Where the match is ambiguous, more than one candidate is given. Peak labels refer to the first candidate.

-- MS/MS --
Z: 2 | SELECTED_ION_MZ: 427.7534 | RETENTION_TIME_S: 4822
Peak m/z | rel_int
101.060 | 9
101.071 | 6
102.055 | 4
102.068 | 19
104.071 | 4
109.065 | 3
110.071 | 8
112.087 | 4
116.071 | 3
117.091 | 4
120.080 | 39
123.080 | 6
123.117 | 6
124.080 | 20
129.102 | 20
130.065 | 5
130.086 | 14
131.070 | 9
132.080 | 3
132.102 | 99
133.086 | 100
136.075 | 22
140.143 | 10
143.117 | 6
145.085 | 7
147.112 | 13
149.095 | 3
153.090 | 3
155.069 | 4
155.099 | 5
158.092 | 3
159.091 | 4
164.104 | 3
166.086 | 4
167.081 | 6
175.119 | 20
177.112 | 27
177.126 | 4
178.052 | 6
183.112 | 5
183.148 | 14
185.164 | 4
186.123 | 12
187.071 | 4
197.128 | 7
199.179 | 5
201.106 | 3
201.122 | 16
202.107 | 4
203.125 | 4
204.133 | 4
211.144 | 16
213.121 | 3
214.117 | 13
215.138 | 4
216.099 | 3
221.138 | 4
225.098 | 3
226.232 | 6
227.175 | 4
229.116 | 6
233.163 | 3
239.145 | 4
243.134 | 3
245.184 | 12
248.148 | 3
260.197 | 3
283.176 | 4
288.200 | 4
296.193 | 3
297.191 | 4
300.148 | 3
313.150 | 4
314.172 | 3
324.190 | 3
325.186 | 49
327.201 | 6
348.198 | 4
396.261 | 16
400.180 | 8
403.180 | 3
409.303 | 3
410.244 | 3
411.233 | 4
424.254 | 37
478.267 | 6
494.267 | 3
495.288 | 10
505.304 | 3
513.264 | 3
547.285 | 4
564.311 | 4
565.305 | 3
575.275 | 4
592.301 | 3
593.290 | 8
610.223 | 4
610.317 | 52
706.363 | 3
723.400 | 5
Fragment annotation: y(1) +I at 132.10, y(2) +L at 245.18, b(2) +PL at 211.14, b(3) +N at 325.19, b(4) +V at 424.25, b(5) +A at 495.29, b(6) +D at 610.32, b(7) +L at 723.40, y(2)-18 at 227.18, b(5)-17 at 478.27, b(6)-18 at 592.30, b(6)-17 at 593.29, a(2) at 183.15, a(3) at 297.19, a(4) at 396.26, int. LNV at 327.20, int. NVAD at 400.18
Best hit: PLNVADLI [0.98]
Formula: C39H67N9O12; Calculated mass: 853.4909 Da; Share of listed intensity explained: 35%; Cleavages seen: 6 of 7; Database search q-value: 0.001; Protein's organism: Homo sapiens; Observed mass: 853.492 Da; Specificity: one end was not made by the enzyme

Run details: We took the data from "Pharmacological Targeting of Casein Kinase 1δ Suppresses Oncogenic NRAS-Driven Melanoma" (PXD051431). This one is from Homo sapiens. Digestion was done with trypsin. Data were collected with HCD fragmentation on Q Exactive.